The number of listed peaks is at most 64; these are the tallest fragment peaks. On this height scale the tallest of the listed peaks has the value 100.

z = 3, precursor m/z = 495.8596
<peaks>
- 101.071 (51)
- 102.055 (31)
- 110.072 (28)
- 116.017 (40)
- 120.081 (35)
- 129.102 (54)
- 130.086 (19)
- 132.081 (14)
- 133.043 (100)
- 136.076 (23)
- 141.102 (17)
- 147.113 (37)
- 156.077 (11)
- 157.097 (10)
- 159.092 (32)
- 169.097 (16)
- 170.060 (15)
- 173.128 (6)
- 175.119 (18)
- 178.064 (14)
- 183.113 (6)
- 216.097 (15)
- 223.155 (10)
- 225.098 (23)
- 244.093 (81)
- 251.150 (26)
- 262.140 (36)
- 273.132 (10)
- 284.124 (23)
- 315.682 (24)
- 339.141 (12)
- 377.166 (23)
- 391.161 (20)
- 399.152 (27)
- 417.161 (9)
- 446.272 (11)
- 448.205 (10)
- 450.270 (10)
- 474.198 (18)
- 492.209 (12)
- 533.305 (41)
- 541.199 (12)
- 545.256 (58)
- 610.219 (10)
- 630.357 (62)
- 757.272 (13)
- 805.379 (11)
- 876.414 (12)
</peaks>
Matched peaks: y1 +K 147.113, y2 +D 262.140, y3 +D 377.166, y4 +A 448.205, y5 +P 545.256, y5^2+ 273.132, b2 +(+57.02)-AD 244.093, b3 +F 391.161, b4 +T 492.209, y1-H2O 129.102, y1-NH3 130.086, b4-H2O 474.198, a1 101.071, a2 216.097, internal-PAD 284.124, internal-PADD 399.152, imm. E 102.055, imm. F 120.081, imm. C(cam) 133.043
Top hit: (+57.02)-ADFTEC(+57.02)C(+57.02)PADDK (more likely than not)

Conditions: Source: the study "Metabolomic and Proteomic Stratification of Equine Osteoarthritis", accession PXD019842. Organism(s): Equus caballus. The sample: material: synovial fluid; extract: ProteoMiner depleted. The peptides come from proteins digested with trypsin. Measurements were performed with Q Exactive as the instrument.